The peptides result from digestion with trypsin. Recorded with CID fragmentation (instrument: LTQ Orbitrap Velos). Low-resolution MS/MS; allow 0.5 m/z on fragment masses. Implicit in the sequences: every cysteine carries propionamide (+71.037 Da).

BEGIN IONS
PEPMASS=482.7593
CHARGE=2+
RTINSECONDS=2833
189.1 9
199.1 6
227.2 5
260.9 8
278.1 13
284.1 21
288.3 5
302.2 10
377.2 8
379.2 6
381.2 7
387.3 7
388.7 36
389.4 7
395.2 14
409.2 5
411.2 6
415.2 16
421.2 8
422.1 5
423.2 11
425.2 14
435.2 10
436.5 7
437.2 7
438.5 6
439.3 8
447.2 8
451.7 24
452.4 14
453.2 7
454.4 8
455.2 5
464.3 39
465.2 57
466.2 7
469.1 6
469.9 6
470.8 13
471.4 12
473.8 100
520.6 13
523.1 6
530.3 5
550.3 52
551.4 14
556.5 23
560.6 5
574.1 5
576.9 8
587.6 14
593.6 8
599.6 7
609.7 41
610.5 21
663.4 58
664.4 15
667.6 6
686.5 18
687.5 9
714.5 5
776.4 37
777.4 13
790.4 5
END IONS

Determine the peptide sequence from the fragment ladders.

Precursor m/z = 482.7593, charge = 2+, neutral mass = 963.504 Da.

Series: y; read from: C-terminus; start: water plus a proton (19.018):
y2 288.3: +269.3 = a gap that could be L/I + R
y3 435.2: +146.9 = maybe F, or M(+15.99)
y4 550.3: +115.1 = D
y5 663.4: +113.1 = L/I
y6 776.4: +113.0 = L/I
MH+ - last y ion: 188.1 = a gap that could be G + M, or S + T

The b series goes from the N-terminus, and its starting value is a proton (1.007):
b2 189.1: +188.1 = a gap that could be G + M, or S + T
b3 302.2: +113.1 = L/I
b4 415.2: +113.0 = L/I
b5 530.3: +115.1 = D
b7 790.4: +260.1 = a gap that could be E + M, or F + L/I, or L/I + M(+15.99), or P + Y
Gap from the last b ion to MH+ - H2O: 156.1 = R

From b 790.4, y 288.3 and the neutral mass: 113.2 = L/I

From these steps alone: <188.1>LLD<146.9>LR. I and L are not distinguished.

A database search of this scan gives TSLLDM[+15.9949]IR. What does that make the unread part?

Gap 188.1 -> TS (188.080)
Gap 146.9 -> M[+15.9949] (147.035)
Whole peptide: calculated 963.506 Da, measured 963.504.

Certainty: 0.99
Interpreted peaks:
y(2): 288.3
y(3): 435.2
y(4): 550.3
y(5): 663.4
y(6): 776.4
y(6)(2+): 388.7
b(2): 189.1
b(3): 302.2
b(4): 415.2
b(5): 530.3
b(7): 790.4
b(3)-H2O: 284.1
parent-H2O(2+): 473.8
y(4) iso1: 551.4
y(5) iso1: 664.4
y(6) iso1: 777.4